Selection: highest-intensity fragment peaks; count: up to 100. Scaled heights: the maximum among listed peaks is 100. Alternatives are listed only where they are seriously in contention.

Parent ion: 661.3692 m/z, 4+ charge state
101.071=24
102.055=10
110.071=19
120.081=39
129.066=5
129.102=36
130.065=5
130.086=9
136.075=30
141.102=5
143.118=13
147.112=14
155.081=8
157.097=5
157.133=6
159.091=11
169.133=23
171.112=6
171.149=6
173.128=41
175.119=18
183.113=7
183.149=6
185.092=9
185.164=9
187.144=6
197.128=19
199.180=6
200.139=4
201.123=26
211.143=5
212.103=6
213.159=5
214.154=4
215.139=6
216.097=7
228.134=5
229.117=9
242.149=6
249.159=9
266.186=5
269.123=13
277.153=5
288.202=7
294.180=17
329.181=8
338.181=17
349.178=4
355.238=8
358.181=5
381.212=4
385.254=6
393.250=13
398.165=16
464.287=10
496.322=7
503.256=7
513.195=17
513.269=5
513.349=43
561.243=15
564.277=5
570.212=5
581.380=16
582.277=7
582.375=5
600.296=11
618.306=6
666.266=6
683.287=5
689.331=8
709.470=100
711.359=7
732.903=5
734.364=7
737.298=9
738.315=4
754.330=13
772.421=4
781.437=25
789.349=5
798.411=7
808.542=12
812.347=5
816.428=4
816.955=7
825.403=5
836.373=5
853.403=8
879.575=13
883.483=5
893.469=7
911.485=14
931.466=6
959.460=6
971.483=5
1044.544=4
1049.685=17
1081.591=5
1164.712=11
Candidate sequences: {"SLQTTSPPVVAPGNEN(+0.98)GLAVPVPLRK": "90%", "SLQTTSPPVVAPGN(+0.98)ENGLAVPVPLRK": "10%"}
Elemental formula: C117H196N32O37 | Precursor error: +1.4 ppm | Intensity explained: 52% | Protein's organism: Homo sapiens | Observed mass: 2641.448 Da | Order not shown by the fragments: S1-L2, T4-S6, P7-V9, G13-E15, G17-L18, P21-V22, P23-R25
Interpreted peaks (top candidate): y1 147.112, y4 513.349, y6 709.470, y6 2+ 355.238, y7 808.542, y8 879.575, y10 1049.685, y11 1164.712, y14 2+ 732.903, y15 2+ 781.437, y16 2+ 816.955, b2 201.123, b3 329.181, b6 618.306, b9 911.485, b11 1081.591, y1-H2O 129.102, y1-NH3 130.086, y3-NH3 2+ 200.139, y4-NH3 496.322, y15-H2O 2+ 772.421, b2-H2O 183.113, b5-H2O 513.269, b6-H2O 600.296, b9-H2O 893.469, a2 173.128, a9 883.483, int GLA 242.149, int PGN 269.123, int PPV 294.180, int SPPV 381.212, int PPVV 393.250, int PGNE 398.165, int PPVVA 464.287, int PGNEN(+0.98) 513.195, int PGNEN(+0.98)G 570.212, immonium Q 101.071, immonium E 102.055

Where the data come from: The sample was sourced from Homo sapiens. Recorded for this sample: material: peripheral blood mononuclear cells; treatment: inflammatory stimulation plus dexamethasone; extract: cytoplasmic proteins. The proteins underwent trypsin digestion. Fragmentation was done with HCD.